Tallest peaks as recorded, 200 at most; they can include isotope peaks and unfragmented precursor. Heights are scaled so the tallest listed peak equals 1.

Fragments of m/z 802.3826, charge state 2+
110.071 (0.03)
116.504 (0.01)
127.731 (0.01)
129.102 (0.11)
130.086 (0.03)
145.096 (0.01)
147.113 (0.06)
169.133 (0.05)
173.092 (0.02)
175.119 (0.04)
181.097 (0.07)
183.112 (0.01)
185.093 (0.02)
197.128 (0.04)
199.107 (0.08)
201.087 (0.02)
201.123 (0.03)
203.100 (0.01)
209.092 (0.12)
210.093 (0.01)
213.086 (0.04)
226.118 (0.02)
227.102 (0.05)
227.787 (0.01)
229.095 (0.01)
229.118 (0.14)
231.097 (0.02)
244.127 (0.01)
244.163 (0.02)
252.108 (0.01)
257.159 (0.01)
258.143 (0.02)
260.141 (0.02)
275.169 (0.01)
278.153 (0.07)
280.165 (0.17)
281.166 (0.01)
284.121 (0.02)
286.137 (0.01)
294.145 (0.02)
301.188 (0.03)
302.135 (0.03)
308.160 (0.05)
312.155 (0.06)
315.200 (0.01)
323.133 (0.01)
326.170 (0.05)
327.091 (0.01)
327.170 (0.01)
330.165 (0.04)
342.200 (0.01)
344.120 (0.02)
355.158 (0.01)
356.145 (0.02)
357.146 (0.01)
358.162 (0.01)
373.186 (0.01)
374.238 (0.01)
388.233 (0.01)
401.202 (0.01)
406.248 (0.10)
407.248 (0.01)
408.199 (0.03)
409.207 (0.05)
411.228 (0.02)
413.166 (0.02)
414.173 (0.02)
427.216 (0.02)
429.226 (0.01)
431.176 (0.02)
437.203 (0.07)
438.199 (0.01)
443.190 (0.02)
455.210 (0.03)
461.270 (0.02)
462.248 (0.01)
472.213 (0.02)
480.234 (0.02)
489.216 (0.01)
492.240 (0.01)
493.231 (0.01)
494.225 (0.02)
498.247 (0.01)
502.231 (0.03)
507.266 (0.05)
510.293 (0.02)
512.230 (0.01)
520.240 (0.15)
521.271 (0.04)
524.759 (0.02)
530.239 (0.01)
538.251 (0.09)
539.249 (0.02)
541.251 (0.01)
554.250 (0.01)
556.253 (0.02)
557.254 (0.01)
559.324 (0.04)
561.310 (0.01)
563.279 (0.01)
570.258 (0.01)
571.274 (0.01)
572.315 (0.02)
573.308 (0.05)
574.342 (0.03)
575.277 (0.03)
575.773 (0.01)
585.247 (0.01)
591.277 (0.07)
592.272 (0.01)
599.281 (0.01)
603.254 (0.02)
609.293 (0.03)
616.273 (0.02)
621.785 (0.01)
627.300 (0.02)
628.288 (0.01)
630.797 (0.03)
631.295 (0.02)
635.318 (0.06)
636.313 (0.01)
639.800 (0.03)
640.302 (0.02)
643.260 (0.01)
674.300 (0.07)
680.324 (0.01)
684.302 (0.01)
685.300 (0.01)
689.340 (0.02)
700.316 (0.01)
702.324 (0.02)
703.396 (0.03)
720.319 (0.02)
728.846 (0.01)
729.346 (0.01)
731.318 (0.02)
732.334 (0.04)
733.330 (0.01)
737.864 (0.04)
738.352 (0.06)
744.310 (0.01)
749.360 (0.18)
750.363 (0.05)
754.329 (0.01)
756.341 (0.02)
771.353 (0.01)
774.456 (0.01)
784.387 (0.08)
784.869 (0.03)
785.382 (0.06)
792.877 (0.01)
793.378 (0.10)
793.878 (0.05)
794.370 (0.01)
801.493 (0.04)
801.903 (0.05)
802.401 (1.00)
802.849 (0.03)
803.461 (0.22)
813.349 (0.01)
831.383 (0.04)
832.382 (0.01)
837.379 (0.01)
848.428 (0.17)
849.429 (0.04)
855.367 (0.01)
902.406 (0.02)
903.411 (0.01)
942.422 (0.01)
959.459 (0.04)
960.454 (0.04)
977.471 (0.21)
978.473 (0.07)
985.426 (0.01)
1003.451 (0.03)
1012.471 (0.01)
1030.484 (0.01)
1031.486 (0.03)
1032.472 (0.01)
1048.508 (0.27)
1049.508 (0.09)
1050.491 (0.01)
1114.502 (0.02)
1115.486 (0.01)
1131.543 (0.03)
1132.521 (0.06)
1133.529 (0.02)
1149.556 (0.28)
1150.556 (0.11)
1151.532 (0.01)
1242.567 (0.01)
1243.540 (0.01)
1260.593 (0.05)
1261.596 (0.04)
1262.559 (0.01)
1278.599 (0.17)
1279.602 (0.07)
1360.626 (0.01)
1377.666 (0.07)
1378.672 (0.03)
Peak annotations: y1-18 = 129.102 | y1-17 = 130.086 | int TA-28 = 145.096 | y1 = 147.113 | int PV-28 = 169.133 | int TA = 173.092 | int PV = 197.128 | a2 = 199.107 | int AE = 201.087 | int VE-28 = 201.123 | int ET-28 = 203.100 | b2-18 = 209.092 | b2-18+i = 210.093 | int ET-18 = 213.086 | b2 = 227.102 | int NN = 229.095 | int VE = 229.118 | int ET = 231.097 | int DK = 244.127 | y2-18 = 260.141 | y2 = 278.153 | int ETA-18 = 284.121 | int ETA = 302.135 | b3-18 = 308.160 | int VET-18 = 312.155 | b3 = 326.170 | int VET = 330.165 | int NND = 344.120 | int VETA = 401.202 | y3 = 406.248 | y3+i = 407.248 | a4 = 427.216 | int ETAE = 431.176 | b4-18 = 437.203 | int VNND = 443.190 | b4 = 455.210 | int NNDK = 472.213 | y8-18^2 = 480.234 | y4 = 521.271 | y9^2 = 524.759 | b5-18 = 538.251 | y10^2 = 575.277 | b6-18 = 609.293 | b6 = 627.300 | y11-18^2 = 630.797 | y11-18^2+i = 631.295 | y5 = 635.318 | y11^2 = 639.800 | y11^2+i = 640.302 | y12^2 = 689.340 | y6-17 = 732.334 | y13^2 = 737.864 | y6 = 749.360 | y6+i = 750.363 | b7 = 756.341 | prec-18^2 = 793.378 | prec-18^2+i = 793.878 | y7 = 848.428 | y7+i = 849.429 | y8-18 = 959.459 | y8 = 977.471 | y8+i = 978.473 | y9-17 = 1031.486 | y9 = 1048.508 | y9+i = 1049.508 | y10-18 = 1131.543 | y10-17 = 1132.521 | y10-17+i = 1133.529 | y10 = 1149.556 | y10+i = 1150.556 | y11-18 = 1260.593 | y11-18+i = 1261.596 | y11 = 1278.599 | y11+i = 1279.602 | y12 = 1377.666 | y12+i = 1378.672
Best match: EPVETAEVNNDKMK [almost certain, 99%]
Modified residues: none
Chemical formula: C66H110N18O26S
Calculated monoisotopic mass: 1602.7559 Da
Error: -3.3 ppm
Explained intensity: 53%
Backbone bonds with an ion: 13 of 13
Protein's organism: Mus musculus
Precursor neutral mass: 1602.751 Da
Order taken from the database: none

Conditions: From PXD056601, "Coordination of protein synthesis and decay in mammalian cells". The sample originates from Mus musculus. Protease used: trypsin. Instrument and fragmentation method: Orbitrap Exploris 480, HCD.